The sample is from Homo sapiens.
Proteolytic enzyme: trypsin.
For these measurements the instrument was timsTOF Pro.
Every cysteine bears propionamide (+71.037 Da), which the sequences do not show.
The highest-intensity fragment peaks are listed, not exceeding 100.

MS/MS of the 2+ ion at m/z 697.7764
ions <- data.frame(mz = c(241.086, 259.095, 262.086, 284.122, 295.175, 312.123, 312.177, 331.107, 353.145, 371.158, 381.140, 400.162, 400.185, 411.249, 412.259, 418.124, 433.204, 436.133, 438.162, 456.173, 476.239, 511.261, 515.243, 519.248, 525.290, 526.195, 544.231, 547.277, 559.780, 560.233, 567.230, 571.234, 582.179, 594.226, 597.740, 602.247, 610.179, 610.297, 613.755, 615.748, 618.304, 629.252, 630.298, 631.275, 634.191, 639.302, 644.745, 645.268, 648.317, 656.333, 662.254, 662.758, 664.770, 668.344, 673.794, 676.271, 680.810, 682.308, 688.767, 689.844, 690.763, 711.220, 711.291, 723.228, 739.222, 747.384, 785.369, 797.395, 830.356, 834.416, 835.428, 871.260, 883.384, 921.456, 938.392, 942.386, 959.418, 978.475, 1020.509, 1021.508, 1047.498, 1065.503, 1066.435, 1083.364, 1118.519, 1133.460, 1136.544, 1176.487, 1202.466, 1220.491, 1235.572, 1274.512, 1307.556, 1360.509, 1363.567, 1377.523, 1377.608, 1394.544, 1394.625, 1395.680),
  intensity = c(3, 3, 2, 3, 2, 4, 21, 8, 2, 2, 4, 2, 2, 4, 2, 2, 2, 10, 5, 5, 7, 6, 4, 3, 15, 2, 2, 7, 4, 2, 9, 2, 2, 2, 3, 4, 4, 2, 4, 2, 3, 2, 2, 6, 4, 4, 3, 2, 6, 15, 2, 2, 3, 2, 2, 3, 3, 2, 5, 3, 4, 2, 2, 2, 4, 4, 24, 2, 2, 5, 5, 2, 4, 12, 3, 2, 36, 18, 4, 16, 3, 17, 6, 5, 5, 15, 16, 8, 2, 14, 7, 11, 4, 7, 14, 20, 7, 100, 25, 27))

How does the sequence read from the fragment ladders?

Charge 2+ and m/z 697.7764 put the neutral mass of the precursor at 1393.538 Da.

With water plus a proton (19.018) as the starting point, the y ladder from the C-terminus reads:
y2 312.177: +293.159 = tentatively H + R, order unknown
y3 411.249: +99.072 = V
y4 525.290: +114.041 = N
y5 656.333: +131.043 = M
y6 785.369: +129.036 = E
y7 959.418: +174.049 = C(+71.04)
y8 1133.460: +174.042 = C(+71.04)
y9 1220.491: +87.031 = S
The last y ion falls 174.05 short of MH+, which corresponds to C(+71.04)

b fragments, read from the N-terminus, starting with one proton (1.007):
b2 262.086: +261.079 = tentatively C(+71.04) + S, or M(+15.99) + N, order unknown
b3 436.133: +174.047 = C(+71.04)
b4 610.179: +174.046 = C(+71.04)
b5 739.222: +129.043 = E
b(n) 1083.364: +344.142 = an unresolved gap
Remaining mass between the last b ion and MH+ - H2O: 293.17 = tentatively H + R, order unknown

What the steps support is CSCCEMNV(293.159 Da); they leave the rest open.

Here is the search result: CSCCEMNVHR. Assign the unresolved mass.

Gap 293.159 -> HR (293.160)
Its calculated mass is 1393.536 Da, and the precursor gives 1393.538.

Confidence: almost certain
Fragment annotation:
312.177 → y(2)
411.249 → y(3)
525.290 → y(4)
656.333 → y(5)
785.369 → y(6)
959.418 → y(7)
1133.460 → y(8)
567.230 → y(8) 2+
1220.491 → y(9)
262.086 → b(2)
436.133 → b(3)
610.179 → b(4)
739.222 → b(5)
1083.364 → b(8)
639.302 → y(5)-NH3
942.386 → y(7)-NH3
1202.466 → y(9)-H2O
602.247 → y(9)-NH3 2+
418.124 → b(3)-H2O
582.179 → a(4)
688.767 → p-H2O 2+
1394.544 → p